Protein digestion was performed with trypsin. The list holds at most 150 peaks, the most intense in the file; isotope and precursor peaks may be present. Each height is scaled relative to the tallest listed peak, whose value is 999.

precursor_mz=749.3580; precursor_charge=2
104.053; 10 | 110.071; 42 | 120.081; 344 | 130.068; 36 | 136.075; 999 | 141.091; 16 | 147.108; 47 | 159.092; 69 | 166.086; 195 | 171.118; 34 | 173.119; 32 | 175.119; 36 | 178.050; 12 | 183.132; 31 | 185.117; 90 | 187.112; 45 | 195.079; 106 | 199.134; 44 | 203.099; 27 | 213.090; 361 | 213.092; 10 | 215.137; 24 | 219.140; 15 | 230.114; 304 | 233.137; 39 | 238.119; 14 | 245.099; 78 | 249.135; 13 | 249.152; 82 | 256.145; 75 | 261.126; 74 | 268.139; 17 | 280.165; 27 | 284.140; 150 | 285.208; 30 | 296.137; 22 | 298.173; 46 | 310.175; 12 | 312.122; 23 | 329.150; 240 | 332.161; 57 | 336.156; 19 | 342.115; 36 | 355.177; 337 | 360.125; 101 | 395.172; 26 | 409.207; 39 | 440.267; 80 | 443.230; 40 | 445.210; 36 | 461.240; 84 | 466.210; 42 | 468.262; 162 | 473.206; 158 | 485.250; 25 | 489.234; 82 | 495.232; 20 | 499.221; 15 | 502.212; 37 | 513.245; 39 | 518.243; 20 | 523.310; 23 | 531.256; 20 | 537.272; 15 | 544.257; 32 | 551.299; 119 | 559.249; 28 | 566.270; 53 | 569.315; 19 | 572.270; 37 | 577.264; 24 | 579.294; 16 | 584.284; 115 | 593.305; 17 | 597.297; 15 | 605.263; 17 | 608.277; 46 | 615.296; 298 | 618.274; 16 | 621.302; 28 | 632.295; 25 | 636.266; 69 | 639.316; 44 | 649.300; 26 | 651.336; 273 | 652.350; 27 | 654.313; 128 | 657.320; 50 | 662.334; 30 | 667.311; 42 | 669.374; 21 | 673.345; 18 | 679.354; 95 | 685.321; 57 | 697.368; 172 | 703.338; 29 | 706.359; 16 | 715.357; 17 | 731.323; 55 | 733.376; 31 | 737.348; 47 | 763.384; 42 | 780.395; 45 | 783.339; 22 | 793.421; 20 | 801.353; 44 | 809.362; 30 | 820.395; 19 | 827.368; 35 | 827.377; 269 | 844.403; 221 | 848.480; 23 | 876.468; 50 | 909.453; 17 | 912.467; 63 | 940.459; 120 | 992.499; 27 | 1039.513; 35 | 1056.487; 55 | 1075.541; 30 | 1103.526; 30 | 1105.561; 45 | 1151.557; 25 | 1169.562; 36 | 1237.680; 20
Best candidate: TQPWAIM[Oxidation]PDLYF, 0.99
Modified residues: oxidation on M7 | Chemical formula: C72H100N14O19S | Calculated mass: 1496.7010 Da | Error: +0.3 ppm | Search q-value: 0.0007 | Precursor neutral mass: 1496.701 Da | Cleavage: one end was not made by the enzyme
Annotation: 166.09 -> y1, 329.15 -> y2, 654.31 -> y5, 801.35 -> y6, 230.11 -> b2, 513.25 -> b4, 584.28 -> b5, 697.37 -> b6, 844.40 -> b7, 1056.49 -> b9, 1169.56 -> b10, 737.35 -> y6-CH4SO, 783.34 -> y6-H2O, 213.09 -> b2-NH3, 495.23 -> b4-H2O, 566.27 -> b5-H2O, 679.35 -> b6-H2O, 827.38 -> b7-NH3, 1151.56 -> b10-H2O, 485.25 -> a4, 669.37 -> a6, 256.15 -> int(PW-CO), 261.13 -> int(IM[Oxidation]), 284.14 -> int(PW), 332.16 -> int(AIM[Oxidation]), 355.18 -> int(PWA), 360.13 -> int(M[Oxidation]PD), 468.26 -> int(PWAI), 473.21 -> int(IM[Oxidation]PD), 489.23 -> int(PDLY), 518.24 -> int(WAIM[Oxidation]), 615.30 -> int(PWAIM[Oxidation]), 104.05 -> imm(M), 120.08 -> imm(F), 136.08 -> imm(Y), 159.09 -> imm(W)